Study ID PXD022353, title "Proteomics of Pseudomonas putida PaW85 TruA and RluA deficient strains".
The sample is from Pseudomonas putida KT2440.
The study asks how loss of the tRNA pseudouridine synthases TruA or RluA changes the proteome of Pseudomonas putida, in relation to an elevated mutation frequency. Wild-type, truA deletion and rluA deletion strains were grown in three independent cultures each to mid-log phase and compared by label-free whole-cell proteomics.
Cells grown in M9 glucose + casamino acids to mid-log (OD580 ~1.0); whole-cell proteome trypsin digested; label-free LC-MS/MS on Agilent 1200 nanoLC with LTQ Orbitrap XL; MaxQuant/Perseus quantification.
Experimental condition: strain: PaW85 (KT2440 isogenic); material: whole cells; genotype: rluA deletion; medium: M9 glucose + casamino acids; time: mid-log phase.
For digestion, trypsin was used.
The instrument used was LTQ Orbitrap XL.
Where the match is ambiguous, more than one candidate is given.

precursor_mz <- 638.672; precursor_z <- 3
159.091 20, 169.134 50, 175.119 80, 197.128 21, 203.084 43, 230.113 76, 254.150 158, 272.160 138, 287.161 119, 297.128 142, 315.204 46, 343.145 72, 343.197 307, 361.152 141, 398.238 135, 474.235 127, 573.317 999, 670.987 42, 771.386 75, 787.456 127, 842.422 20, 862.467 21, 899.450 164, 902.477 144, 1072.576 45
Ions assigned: 159.091 immonium W; 175.119 y1; 203.084 int(AM); 230.113 int(TQ); 287.161 y5++; 573.317 y5; 771.386 b6; 787.456 y7; 842.422 b7; 899.450 b8; 902.477 y8; 1072.576 y10
Assignment: WRATQQAGLDTIPAMVR, 90%
Modifications: none
Molecular formula: C83H136N26O24S
Monoisotopic mass: 1912.9942 Da
Matched intensity: 58%
Bond coverage: 7 of 16
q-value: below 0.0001
Protein match: Probable chromosome-partitioning protein ParB (parB, P0A151)
Residues: 95-111
Species: Pseudomonas putida
Measured neutral mass: 1912.994 Da